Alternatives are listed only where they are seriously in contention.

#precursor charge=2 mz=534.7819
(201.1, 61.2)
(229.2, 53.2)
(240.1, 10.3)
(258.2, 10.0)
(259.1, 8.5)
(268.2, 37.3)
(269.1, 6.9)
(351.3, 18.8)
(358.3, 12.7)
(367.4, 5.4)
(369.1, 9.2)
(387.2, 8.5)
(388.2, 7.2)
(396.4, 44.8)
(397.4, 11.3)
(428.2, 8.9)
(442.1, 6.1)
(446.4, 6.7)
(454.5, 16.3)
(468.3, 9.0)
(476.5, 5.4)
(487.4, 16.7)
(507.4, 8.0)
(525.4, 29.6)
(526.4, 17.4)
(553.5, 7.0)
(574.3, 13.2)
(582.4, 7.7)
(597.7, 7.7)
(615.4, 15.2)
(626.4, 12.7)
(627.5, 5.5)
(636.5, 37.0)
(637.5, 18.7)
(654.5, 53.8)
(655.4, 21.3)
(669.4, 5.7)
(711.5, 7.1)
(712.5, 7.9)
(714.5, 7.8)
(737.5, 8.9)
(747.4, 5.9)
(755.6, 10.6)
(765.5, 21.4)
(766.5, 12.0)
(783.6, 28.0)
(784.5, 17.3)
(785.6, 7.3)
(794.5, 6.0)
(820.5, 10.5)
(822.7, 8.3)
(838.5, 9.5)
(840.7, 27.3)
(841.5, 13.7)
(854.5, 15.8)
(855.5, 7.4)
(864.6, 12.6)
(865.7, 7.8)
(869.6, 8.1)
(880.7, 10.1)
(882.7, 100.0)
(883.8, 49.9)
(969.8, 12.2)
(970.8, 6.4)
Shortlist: {"VEEEKPAVPA": "99%"}
PTMs: none
Molecular formula: C47H77N11O17
Calculated mass: 1067.5499 Da
Bonds covered: 8 of 9
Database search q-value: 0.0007
Specificity: one end was not made by the enzyme
Fragment assignments: a2 201.1, b2 229.2, y3-H2O 268.2, b3 358.3, y5 454.5, b4 487.4, y6 582.4, b5 615.4, y7 711.5, b6 712.5, b7-H2O 765.5, b7 783.6, b7 isotope 784.5, y8 840.7, b8-H2O 864.6, b8 882.7, b8 isotope 883.8, y9 969.8, y9 isotope 970.8

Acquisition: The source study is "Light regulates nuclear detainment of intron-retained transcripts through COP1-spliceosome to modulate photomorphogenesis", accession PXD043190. Sample origin: Arabidopsis thaliana. Recorded for this sample: genotype: DCS4 overexpression (Flag tag); treatment: immunoprecipitation bait DCS4 (Flag tag). Cleavage enzyme: trypsin. Instrument used: Orbitrap Fusion. Fragmentation used: HCD. Fragment m/z values are accurate only to about 0.5.